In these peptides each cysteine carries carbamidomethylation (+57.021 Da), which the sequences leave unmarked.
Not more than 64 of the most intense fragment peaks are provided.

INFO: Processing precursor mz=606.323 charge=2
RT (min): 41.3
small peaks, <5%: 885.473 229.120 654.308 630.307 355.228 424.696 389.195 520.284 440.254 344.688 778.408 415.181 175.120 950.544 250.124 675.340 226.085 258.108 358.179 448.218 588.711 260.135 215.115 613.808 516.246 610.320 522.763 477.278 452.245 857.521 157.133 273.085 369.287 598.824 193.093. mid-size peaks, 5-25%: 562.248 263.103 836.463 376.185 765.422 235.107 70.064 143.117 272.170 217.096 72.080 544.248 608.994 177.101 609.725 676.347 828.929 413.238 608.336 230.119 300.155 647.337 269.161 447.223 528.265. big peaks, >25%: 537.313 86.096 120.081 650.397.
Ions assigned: 175.120 (y1 +R); 272.170 (y2 +P); 440.254 (y4 +PA); 537.313 (y5 +P); 269.161 (y5^2); 650.397 (y6 +I); 765.422 (y7 +D); 836.463 (y8 +A); 263.103 (b2 +FD); 376.185 (b3 +L); 447.223 (b4 +A); 562.248 (b5 +D); 675.340 (b6 +I); 520.284 (y5-NH3); 358.179 (b3-H2O); 544.248 (b5-H2O); 235.107 (a2); 647.337 (a6); 229.120 (internal DL); 300.155 (internal DLA); 413.238 (internal LADI); 415.181 (internal DLAD); 70.064 (imm P); 86.096 (imm L/I); 120.081 (imm F)
Interpretation: FDLADIPPAPR
Confidence: 99%
Could also be: n/a
Calculated mass: 1210.6346 Da | Explained intensity: 67% | Backbone bonds with an ion: 8 of 10 | Species: Pseudomonas taiwanensis | Measured neutral mass: 1210.631 Da

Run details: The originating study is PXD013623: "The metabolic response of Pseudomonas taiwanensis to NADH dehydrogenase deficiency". Sampled organism(s): Pseudomonas taiwanensis. Recorded for this sample: strain: VLB120; material: cells. The sample was digested using trypsin. Mass spectrometer used: 6550 iFunnel Q-TOF LC/MS.